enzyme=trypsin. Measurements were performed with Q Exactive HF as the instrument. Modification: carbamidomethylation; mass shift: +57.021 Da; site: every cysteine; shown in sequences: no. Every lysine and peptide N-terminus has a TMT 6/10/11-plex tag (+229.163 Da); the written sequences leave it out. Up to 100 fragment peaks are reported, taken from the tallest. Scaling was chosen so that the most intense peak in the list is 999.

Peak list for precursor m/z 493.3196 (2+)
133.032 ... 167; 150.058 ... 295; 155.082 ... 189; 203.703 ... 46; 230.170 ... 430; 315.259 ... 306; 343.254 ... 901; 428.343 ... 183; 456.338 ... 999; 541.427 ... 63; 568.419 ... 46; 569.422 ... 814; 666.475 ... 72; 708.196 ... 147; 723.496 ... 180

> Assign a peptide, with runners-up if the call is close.
1. LILPGLM (secure)

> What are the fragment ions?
{"150.058": "y1", "343.254": "b1", "456.338": "b2", "569.422": "b3", "666.475": "b4", "723.496": "b5", "315.259": "a1", "428.343": "a2", "541.427": "a3", "155.082": "int(PG)", "230.170": "whole tag"}

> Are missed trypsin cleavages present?
No, none.

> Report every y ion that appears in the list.
y1.